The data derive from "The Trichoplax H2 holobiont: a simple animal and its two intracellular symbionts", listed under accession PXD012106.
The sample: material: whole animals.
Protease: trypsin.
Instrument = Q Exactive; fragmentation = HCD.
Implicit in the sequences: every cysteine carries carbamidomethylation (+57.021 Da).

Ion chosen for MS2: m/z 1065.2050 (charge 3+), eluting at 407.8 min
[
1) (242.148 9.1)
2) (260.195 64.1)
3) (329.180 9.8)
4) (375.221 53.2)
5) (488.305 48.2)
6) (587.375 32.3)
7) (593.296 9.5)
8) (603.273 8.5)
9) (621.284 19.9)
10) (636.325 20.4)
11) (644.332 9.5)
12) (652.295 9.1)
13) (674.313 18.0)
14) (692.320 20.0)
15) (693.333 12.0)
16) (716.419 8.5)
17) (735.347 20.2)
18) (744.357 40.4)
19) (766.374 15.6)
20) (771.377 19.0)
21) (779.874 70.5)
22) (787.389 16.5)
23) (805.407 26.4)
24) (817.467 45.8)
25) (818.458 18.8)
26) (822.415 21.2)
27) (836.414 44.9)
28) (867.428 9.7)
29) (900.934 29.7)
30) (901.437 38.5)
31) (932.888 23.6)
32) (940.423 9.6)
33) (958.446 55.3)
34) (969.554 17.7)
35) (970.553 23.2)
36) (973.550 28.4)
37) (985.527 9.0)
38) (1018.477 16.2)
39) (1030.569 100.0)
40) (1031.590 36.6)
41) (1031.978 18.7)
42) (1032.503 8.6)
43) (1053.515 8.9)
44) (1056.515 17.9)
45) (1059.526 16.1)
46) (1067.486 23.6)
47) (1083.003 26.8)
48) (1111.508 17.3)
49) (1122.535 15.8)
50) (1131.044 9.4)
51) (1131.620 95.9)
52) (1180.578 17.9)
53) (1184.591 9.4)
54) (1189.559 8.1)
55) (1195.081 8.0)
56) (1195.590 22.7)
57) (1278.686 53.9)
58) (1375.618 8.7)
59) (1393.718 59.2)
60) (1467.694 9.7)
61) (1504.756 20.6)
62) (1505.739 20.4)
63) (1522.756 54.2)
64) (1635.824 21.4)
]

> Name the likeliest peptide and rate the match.
LAGSYEALKGGHSSEALEDFTGGVTEVIDLK [confident, 99%]

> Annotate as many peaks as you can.
y10+ 1030.569, y11+ 1131.620, b16++ 779.874, y2+ 260.195, y13+ 1393.718, b19++ 958.446, y14+ 1522.756, y12+ 1278.686, y3+ 375.221, y4+ 488.305, y7+ 817.467, b17++ 836.414, b15++ 744.357, b18++ iso1 901.437, y5+ 587.375, b18++ 900.934, y9+ 973.550, b8+ 805.407, y15+ 1635.824, y14-H2O+ 1504.756, y14-NH3+ 1505.739, b13++ 636.325, b15-H2O++ 735.347, b7+ 692.320, b6+ 621.284, b20++ 1031.978, b7-H2O+ 674.313, b8-H2O+ 787.389, p-NH3+++ 1059.526, y22-NH3++ 1122.535, b4+ 329.180, b29++ 1467.694, b12+ 1184.591, y22++ 1131.044, b3+ 242.148, y6+ 716.419, b6-H2O+ 603.273, y23++ 1195.081